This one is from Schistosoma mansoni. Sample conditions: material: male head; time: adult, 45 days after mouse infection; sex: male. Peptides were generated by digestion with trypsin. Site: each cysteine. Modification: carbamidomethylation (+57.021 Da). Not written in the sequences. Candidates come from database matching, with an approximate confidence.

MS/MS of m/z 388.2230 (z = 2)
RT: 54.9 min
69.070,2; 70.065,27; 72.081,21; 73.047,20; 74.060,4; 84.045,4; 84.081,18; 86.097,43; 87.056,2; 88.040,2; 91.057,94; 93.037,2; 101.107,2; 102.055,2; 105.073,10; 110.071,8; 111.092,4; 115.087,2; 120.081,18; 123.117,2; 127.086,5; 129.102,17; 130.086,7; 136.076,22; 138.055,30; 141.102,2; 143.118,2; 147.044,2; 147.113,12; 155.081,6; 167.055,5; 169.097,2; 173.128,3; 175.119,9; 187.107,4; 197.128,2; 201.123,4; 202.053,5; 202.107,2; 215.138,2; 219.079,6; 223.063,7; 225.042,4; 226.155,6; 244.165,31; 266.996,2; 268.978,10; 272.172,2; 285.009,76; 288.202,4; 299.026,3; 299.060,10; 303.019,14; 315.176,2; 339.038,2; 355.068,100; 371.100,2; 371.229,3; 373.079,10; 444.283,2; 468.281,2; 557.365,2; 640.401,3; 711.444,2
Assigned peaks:
- y1, 147.113
- y2, 244.165
- y4, 444.283
- y5, 557.365
- b2, 219.079
- y1-H2O, 129.102
- y1-NH3, 130.086
- y2-H2O, 226.155
- y6-CH4SO, 640.401
- b2-CH4SO, 155.081
- b5-CH4SO, 468.281
- imm. P, 70.065
- imm. K-NH3, 84.081
- imm. L/I, 86.097
- imm. K, 101.107
Putative peptide: AM(+15.99)LSIPK (confidence 98%)
Modified residues: oxidation on M2; Monoisotopic mass: 774.4310 Da; Error: +0.6 ppm; Explained intensity: 25%; Bond coverage: 4 of 6; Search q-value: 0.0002; Precursor neutral mass: 774.431 Da